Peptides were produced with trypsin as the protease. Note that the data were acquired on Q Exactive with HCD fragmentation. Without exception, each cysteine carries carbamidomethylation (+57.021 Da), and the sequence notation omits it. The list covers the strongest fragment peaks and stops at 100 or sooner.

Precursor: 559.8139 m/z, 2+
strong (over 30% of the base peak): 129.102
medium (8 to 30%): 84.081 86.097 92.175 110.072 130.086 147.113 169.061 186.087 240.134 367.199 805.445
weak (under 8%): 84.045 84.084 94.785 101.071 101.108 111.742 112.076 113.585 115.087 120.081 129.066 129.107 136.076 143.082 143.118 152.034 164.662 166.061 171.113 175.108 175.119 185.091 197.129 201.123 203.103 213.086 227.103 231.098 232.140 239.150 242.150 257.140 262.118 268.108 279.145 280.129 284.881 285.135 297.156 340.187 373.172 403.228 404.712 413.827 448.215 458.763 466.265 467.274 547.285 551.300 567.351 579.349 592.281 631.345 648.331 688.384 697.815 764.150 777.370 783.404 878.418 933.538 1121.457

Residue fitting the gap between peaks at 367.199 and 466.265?
A gap of 99.066 fits valine (V), residue mass 99.068.

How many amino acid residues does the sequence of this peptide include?
10 residues.

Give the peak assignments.
Imm-E-H2O	84.05
Imm-K-NH3	84.08
Imm-L/I	86.10
Imm-Q	101.07
Imm-K	101.11
y1-H2O	129.10
y1-NH3	130.09
Imm-Y	136.08
y1	147.11
b2-NH3	169.06
b2	186.09
b3-NH3	297.16
int PEL	340.19
y3	367.20
y7++	403.23
y8-NH3++	458.76
y4	466.27
y8++	467.27
prec-NH3++	551.30
y5	579.35
y7	805.45
y8	933.54

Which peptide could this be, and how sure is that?
- GQKPELVGYK (99%)

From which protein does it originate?
Exported protein (VSAL_I2545, B6EKP9), residues 100 to 109.

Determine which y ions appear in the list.
y1, y3, y4, y5, y7 and y8.

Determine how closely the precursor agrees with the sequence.
A theoretical m/z of 559.8139 puts the error at +0.1 ppm.

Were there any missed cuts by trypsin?
Zero missed sites.